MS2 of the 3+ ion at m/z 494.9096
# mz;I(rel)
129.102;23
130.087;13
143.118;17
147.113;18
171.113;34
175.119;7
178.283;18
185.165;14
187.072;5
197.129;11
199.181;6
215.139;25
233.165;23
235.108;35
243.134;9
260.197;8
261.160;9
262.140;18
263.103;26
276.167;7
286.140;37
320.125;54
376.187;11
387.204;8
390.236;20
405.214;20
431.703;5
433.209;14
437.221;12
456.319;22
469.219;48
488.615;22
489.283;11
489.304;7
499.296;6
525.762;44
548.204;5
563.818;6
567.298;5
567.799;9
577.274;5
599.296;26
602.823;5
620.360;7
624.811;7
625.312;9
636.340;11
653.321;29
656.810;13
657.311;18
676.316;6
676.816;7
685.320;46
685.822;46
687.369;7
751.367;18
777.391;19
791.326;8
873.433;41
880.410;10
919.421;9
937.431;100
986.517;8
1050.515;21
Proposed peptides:
  LGDFLGEDM[Oxidation]VKDK (firm, 99%)
Chemical formula: C64H103N15O23S
Mass error: -0.2 ppm
Intensity explained: 80%
Peaks accounted for:
y1 +K 147.11
y2 +D 262.14
y3 +K 390.24
y4 +V 489.30
y5 +M[Oxidation] 636.34
y6 +D 751.37
y6²⁺ 376.19
y7 +E 880.41
y8 +G 937.43
y8²⁺ 469.22
y9 +L 1050.52
y9²⁺ 525.76
y10²⁺ +F 599.30
y11²⁺ +D 656.81
y12²⁺ +G 685.32
b2 +LG 171.11
b3 +D 286.14
b4 +F 433.21
y1-H2O 129.10
y1-NH3 130.09
y6-CH4SO 687.37
y7-H2O²⁺ 431.70
y8-CH4SO 873.43
y8-H2O 919.42
y8-CH4SO²⁺ 437.22
y9-CH4SO 986.52
y10-CH4SO²⁺ 567.30
y11-CH4SO²⁺ 624.81
y12-CH4SO²⁺ 653.32
y12-H2O²⁺ 676.32
a2 143.12
a4 405.21
internal GE 187.07
internal FL-CO 233.17
internal DF-CO 235.11
internal FL 261.16
internal DF 263.10
internal GDF 320.13
y11-CH4SO²⁺ isotope 625.31
y11²⁺ isotope 657.31
y12-H2O²⁺ isotope 676.82
y12²⁺ isotope 685.82

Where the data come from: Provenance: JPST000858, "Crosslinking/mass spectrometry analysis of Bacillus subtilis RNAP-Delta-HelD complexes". Crosslinking mass spectrometry was used to probe how binding of the delta subunit and HelD reshapes Bacillus subtilis RNA polymerase. RNAP purified from a helD/rpoE deletion strain was assembled alone, with delta, with HelD, or with both. Each complex was crosslinked with sulfo-SDA and analysed unfractionated and as size-exclusion fractions enriched for crosslinked peptides. Peptides were generated by digestion with trypsin. Recorded on Orbitrap Fusion Lumos.